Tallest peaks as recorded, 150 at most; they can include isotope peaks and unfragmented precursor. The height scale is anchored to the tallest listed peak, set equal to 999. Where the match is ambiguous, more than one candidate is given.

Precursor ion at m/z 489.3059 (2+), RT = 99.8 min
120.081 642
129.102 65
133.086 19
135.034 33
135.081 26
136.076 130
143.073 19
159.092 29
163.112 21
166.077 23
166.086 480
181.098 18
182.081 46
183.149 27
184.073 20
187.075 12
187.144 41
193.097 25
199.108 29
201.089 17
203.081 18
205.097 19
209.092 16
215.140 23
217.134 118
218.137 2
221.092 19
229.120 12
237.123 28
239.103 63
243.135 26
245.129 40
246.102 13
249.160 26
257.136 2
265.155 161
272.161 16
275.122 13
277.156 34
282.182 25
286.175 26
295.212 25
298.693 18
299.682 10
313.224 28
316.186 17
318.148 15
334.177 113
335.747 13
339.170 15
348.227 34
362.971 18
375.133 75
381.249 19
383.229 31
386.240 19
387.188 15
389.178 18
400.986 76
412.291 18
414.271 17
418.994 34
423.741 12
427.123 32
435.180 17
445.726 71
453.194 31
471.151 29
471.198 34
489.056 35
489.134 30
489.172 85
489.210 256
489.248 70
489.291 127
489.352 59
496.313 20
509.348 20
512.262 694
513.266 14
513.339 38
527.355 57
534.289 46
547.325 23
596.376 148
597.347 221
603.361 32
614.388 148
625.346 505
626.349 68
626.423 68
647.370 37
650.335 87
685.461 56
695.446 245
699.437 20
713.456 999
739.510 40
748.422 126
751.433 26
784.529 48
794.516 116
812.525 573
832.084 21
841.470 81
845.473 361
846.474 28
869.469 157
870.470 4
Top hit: KALTLSVVF
Conf.: very high, 99%
Close rivals: none
Modified residues: none
Elemental formula: C47H80N10O12
Calculated monoisotopic mass: 976.5957 Da
Mass error: +1.6 ppm
Bond coverage: 6 of 8
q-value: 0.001
Measured neutral mass: 976.597 Da
Order taken from the database: K1-L3
Peak labels:
* 120.081 = F immonium
* 166.086 = y1
* 187.144 = int. LT-CO
* 215.140 = int. LT
* 265.155 = y2
* 286.175 = int. ALT
* 295.212 = b3-H2O
* 298.693 = b6-H2O++
* 313.224 = b3
* 348.227 = b7-H2O++
* 414.271 = b4
* 509.348 = b5-H2O
* 527.355 = b5
* 596.376 = b6-H2O
* 614.388 = b6
* 685.461 = a7
* 695.446 = b7-H2O
* 713.456 = b7
* 784.529 = a8
* 794.516 = b8-H2O
* 812.525 = b8

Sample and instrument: The sample is from Homo sapiens. Sample details: material: primary tumor tissue (colon); clinical group: colorectal adenocarcinoma; extract: HLA class I peptides (W6/32 immunoprecipitation). The workflow contained no protease digestion step. MS used: Orbitrap Ascend.